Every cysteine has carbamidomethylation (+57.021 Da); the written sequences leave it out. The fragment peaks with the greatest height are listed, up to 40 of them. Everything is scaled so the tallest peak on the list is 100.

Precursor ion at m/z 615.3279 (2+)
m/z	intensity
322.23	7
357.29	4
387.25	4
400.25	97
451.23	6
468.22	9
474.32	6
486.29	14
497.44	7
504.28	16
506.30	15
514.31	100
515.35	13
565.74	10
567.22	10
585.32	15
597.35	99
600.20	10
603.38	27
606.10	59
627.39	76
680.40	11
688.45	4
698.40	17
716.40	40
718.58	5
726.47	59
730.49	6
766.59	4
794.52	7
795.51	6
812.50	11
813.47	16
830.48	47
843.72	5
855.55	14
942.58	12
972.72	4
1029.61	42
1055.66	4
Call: VTSSEVLNPGAR
Reliability: 99%
PTMs: none | Chemical formula: C51H88N16O19 | Cleavages seen: 9 of 11 | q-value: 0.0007 | Taxon: Staphylococcus aureus | Stretches of unproven order: P9-A11
Matched peaks: 400.25: y4, 514.31: y5, 627.39: y6, 726.47: y7, 855.55: y8, 942.58: y9, 1029.61: y10, 565.74: y11(2+), 504.28: b5, 603.38: b6, 716.40: b7, 830.48: b8, 1055.66: b11, 506.30: y10-H2O(2+), 357.29: b4-H2O, 486.29: b5-H2O, 585.32: b6-H2O, 698.40: b7-H2O, 812.50: b8-H2O, 813.47: b8-NH3, 688.45: a7, 606.10: precursor-H2O(2+)

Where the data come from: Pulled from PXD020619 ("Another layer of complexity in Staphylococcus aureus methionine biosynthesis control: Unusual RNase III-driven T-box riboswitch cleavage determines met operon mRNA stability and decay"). Sample source (organism): Staphylococcus aureus subsp. aureus str. Newman. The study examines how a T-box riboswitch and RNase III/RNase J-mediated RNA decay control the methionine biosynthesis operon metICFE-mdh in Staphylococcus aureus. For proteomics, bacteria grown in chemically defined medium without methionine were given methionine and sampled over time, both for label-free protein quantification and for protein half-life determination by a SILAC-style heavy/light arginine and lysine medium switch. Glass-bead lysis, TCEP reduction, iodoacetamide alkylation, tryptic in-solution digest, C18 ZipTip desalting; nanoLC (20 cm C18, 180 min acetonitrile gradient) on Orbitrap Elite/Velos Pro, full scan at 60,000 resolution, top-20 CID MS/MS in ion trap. Experimental condition: strain: Newman; material: cells; medium: chemically defined medium without methionine; treatment: methionine addition after methionine deprivation; dose: 10 mM methionine. Proteins were cut into peptides with trypsin. MS2 resolution: low (0.5 m/z tolerance).